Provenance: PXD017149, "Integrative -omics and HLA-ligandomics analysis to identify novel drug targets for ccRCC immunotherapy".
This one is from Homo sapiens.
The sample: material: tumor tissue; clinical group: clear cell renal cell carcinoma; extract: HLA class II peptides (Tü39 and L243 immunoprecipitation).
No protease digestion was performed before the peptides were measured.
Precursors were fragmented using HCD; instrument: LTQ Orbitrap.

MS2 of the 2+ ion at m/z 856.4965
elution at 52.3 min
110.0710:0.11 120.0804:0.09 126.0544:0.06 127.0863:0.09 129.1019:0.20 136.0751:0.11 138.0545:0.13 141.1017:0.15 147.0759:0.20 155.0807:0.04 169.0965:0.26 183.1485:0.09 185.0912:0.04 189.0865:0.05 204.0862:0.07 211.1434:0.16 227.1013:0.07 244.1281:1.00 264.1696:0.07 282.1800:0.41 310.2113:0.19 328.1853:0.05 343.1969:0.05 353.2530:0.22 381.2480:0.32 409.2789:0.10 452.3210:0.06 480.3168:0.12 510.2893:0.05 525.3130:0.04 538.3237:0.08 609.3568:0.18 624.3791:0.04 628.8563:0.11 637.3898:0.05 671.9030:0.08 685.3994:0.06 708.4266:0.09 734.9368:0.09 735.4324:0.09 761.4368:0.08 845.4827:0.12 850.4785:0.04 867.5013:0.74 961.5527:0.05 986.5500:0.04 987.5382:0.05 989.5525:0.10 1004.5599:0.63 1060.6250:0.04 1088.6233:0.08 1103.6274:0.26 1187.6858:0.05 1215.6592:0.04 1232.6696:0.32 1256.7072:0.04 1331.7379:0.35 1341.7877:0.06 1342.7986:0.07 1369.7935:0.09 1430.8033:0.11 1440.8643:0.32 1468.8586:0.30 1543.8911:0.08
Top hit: APLVVEVHPARSIVPQ
Confidence in the match: 0.99
Close rivals: none
Mods: none
Theoretical neutral mass: 1710.9781 Da
Precursor mass error: +0.2 ppm
Intensity explained: 85%
Backbone bonds with an ion: 11 of 15
Source protein: Basement membrane-specific heparan sulfate proteoglycan core protein (HSPG2, P98160)
Position in protein: 1675-1690
Precursor neutral mass: 1710.978 Da
Order taken from the database: A1-P2, P9-S12
Explained peaks:
110.0710:0.11 [imm. H] 120.0804:0.09 [?] 126.0544:0.06 [?] 127.0863:0.09 [?] 129.1019:0.20 [?] 136.0751:0.11 [?] 138.0545:0.13 [?] 141.1017:0.15 [a2] 147.0759:0.20 [y1] 155.0807:0.04 [?] 169.0965:0.26 [b2] 183.1485:0.09 [int PL-CO] 185.0912:0.04 [?] 189.0865:0.05 [?] 204.0862:0.07 [?] 211.1434:0.16 [int PL] 227.1013:0.07 [y2-NH3] 244.1281:1.00 [y2] 264.1696:0.07 [b3-H2O] 282.1800:0.41 [b3] 310.2113:0.19 [int PLV] 328.1853:0.05 [int VVE] 343.1969:0.05 [y3] 353.2530:0.22 [a4] 381.2480:0.32 [b4] 409.2789:0.10 [int PLVV] 452.3210:0.06 [a5] 480.3168:0.12 [b5] 510.2893:0.05 [?] 525.3130:0.04 [int PARSI] 538.3237:0.08 [int PLVVE] 609.3568:0.18 [b6] 624.3791:0.04 [int PARSIV] 628.8563:0.11 [b12^2] 637.3898:0.05 [int PLVVEV] 671.9030:0.08 [?] 685.3994:0.06 [b13^2] 708.4266:0.09 [b7] 734.9368:0.09 [b14^2] 735.4324:0.09 [b14^2 isotope] 761.4368:0.08 [?] 845.4827:0.12 [b8] 850.4785:0.04 [y8-NH3] 867.5013:0.74 [y8] 961.5527:0.05 [?] 986.5500:0.04 [y9-H2O] 987.5382:0.05 [y9-NH3] 989.5525:0.10 [?] 1004.5599:0.63 [y9] 1060.6250:0.04 [?] 1088.6233:0.08 [?] 1103.6274:0.26 [y10] 1187.6858:0.05 [?] 1215.6592:0.04 [?] 1232.6696:0.32 [y11] 1256.7072:0.04 [b12] 1331.7379:0.35 [y12] 1341.7877:0.06 [a13] 1342.7986:0.07 [a13 isotope] 1369.7935:0.09 [b13] 1430.8033:0.11 [y13] 1440.8643:0.32 [a14] 1468.8586:0.30 [b14] 1543.8911:0.08 [y14]